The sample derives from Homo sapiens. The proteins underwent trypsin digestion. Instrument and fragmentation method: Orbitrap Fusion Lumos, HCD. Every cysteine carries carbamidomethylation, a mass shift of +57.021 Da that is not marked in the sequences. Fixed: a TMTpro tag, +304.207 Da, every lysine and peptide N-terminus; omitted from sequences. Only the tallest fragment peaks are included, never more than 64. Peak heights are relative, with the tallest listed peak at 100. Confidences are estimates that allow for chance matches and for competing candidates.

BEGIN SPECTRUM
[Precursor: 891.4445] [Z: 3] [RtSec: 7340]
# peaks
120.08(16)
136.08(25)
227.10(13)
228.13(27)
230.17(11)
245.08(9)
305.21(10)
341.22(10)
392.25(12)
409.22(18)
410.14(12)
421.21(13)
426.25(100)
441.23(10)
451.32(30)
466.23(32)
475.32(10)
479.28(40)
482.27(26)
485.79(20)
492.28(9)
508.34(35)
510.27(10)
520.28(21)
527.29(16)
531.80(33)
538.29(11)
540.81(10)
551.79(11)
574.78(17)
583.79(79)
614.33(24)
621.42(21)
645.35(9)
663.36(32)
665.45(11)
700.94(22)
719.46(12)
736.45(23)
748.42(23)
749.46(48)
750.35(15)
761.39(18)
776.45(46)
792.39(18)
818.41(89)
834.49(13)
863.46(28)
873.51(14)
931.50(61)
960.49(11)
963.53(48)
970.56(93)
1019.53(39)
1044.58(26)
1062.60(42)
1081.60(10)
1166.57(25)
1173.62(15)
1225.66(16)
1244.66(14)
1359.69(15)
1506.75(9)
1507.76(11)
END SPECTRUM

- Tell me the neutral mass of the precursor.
  In daltons, 2671.312, from (m/z − 1.00728) × 3.

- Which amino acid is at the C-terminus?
  Arginine (R).

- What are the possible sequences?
  SSPSLDQM(ox)FDAEILGFSTPPGR
Conf.: 0.99
Close rivals: none found

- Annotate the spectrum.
  - 426.25: y4
- 527.29: y5
- 614.33: y6
- 761.39: y7
- 818.41: y8
- 931.50: y9
- 1044.58: y10
- 1173.62: y11
- 1244.66: y12
- 1359.69: y13
- 1506.75: y14
- 392.25: b1
- 479.28: b2
- 663.36: b4
- 776.45: b5
- 1019.53: b7
- 1166.57: b8
- 409.22: y4-NH3
- 510.27: y5-NH3
- 645.35: b4-H2O
- 410.14: internal M(ox)FD
- 120.08: imm(F)
- 305.21: cleaved tag
- 1507.76: y14+i

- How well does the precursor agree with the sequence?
  Theoretical m/z = 891.4448, thus error = -0.3 ppm.